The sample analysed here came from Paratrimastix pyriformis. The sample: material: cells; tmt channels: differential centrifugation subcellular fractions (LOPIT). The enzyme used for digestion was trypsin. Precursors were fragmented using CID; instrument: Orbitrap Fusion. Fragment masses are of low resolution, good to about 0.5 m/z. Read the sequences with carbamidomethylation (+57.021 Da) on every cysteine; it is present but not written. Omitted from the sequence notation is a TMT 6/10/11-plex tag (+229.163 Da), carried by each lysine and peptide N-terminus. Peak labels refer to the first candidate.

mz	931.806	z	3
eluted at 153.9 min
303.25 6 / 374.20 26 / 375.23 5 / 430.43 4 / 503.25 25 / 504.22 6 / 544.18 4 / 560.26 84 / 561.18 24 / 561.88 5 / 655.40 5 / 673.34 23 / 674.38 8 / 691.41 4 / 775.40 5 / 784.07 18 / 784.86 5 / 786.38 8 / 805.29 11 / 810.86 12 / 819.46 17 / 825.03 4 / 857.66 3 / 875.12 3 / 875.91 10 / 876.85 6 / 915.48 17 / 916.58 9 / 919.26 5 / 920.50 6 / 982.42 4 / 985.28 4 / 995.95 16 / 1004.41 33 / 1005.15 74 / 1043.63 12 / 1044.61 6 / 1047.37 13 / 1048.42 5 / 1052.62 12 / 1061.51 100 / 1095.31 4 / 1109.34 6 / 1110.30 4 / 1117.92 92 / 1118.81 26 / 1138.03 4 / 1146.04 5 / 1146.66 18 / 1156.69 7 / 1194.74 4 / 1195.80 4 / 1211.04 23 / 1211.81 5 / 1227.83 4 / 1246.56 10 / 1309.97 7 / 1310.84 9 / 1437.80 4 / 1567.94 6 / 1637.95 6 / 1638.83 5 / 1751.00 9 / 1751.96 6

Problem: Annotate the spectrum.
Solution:
* 303.25 = y2
* 374.20 = y3
* 375.23 = y3 iso1
* 503.25 = y4
* 504.22 = y4 iso1
* 544.18 = b3
* 560.26 = y5
* 561.18 = y5 iso1
* 673.34 = y6
* 691.41 = b4
* 784.07 = b12^2
* 786.38 = y7
* 805.29 = b5
* 810.86 = b13-H2O^2 or b13-NH3^2
* 819.46 = b13^2
* 875.91 = b14^2
* 915.48 = y8
* 916.58 = y8 iso1
* 995.95 = b16-H2O^2 or b16-NH3^2
* 1004.41 = b16^2
* 1043.63 = y9
* 1044.61 = y9 iso1
* 1061.51 = b17^2
* 1117.92 = b18^2
* 1146.04 = b19^2
* 1156.69 = y10
* 1194.74 = b9
* 1211.04 = b20^2
* 1246.56 = b21^2
* 1437.80 = b11
* 1751.00 = b14
* 1751.96 = b14 iso1

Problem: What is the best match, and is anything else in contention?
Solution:
- SINFNGGQFDQEALQELIGEAQR: very high

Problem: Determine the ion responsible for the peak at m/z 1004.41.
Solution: m/z 1004.41 corresponds to b16^2, i.e. the first 16 residues (SINFNGGQFDQEALQE), charge 2+.

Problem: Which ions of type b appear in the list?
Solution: b3, b4, b5, b9, b11, b12, b13, b14, b16, b17, b18, b19, b20 and b21.

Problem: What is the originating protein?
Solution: Uncharacterized protein (PAPYR_4804, A0ABQ8UJ80), residues 142 to 164.